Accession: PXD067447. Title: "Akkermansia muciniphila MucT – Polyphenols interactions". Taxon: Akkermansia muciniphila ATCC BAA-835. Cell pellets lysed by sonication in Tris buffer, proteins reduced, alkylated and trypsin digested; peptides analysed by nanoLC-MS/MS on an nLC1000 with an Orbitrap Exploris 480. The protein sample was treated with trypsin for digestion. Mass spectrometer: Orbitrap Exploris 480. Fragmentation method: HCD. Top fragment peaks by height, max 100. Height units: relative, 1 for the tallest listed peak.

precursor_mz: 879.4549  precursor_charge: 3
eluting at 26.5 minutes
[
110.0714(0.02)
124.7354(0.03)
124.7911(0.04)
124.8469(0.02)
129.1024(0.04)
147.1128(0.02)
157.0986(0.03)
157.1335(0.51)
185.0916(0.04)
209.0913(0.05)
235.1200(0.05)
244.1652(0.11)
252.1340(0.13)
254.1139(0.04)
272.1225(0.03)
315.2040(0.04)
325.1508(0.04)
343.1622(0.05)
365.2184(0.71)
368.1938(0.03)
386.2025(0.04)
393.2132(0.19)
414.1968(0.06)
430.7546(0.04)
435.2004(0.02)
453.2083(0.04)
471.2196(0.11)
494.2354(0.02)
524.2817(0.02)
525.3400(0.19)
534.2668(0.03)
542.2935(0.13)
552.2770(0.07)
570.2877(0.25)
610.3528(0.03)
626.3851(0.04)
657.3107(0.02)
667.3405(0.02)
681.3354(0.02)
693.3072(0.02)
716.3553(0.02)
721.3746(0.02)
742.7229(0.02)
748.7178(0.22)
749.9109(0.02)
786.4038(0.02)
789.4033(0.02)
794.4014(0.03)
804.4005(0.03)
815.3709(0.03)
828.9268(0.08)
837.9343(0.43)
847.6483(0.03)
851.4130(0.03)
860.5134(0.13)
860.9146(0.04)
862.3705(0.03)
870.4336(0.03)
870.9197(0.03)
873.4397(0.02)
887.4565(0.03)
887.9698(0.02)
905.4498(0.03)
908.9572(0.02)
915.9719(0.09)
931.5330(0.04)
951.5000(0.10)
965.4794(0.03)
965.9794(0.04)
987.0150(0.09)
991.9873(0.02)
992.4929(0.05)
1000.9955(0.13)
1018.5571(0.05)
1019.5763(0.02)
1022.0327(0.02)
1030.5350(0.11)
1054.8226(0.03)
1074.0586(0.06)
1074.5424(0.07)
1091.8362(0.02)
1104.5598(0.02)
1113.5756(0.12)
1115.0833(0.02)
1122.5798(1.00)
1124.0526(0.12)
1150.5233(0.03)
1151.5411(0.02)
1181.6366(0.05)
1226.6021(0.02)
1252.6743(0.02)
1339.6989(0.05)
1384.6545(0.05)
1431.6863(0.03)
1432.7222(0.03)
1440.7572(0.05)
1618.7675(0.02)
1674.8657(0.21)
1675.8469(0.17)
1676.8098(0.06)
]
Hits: {"[-17.0265]-QPAIPSSAAGVPHTSAYSAPHTPLAPK": 0.99}
Modifications: cyclisation to pyroglutamate on the N-terminus
Chemical formula: C119H182N32O36
Calculated mass: 2635.3395 Da
Error: +1.3 ppm
Share of listed intensity explained: 61%
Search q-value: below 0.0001
Protein match: Uncharacterized protein (Amuc_2123, B2UPQ4)
Residues: 118-144
Protein's organism: Akkermansia muciniphila
Residues the ladder does not order: Q1-P2, A3-I4, P20-H21, P23-L24
Peak labels: {"110.0714": "immonium H", "129.1024": "y1-H2O", "147.1128": "y1", "157.0986": "internal GV", "185.0916": "internal PS", "209.0913": "b2", "235.1200": "internal PH", "244.1652": "y2", "252.1340": "a3", "254.1139": "internal PSS-H2O", "272.1225": "internal PSS", "315.2040": "y3", "343.1622": "internal PSSA", "365.2184": "a4", "393.2132": "b4", "414.1968": "internal PSSAA", "430.7546": "y8(2+)", "471.2196": "internal PSSAAG", "494.2354": "internal PHTSA", "525.3400": "y5", "626.3851": "y6", "789.4033": "y15(2+)", "828.9268": "y16-H2O(2+)", "837.9343": "y16(2+)", "860.5134": "y8", "873.4397": "parent-H2O(3+)", "887.4565": "y17(2+)", "915.9719": "y18(2+)", "931.5330": "y9", "951.5000": "y19(2+)", "987.0150": "y20(2+)", "1018.5571": "y10", "1022.0327": "y21-NH3(2+)", "1030.5350": "y21(2+)", "1074.0586": "y22(2+)", "1113.5756": "y23-H2O(2+)", "1122.5798": "y23(2+)", "1181.6366": "y11", "1252.6743": "y12", "1339.6989": "y13", "1440.7572": "y14", "1618.7675": "b17", "1674.8657": "y16"}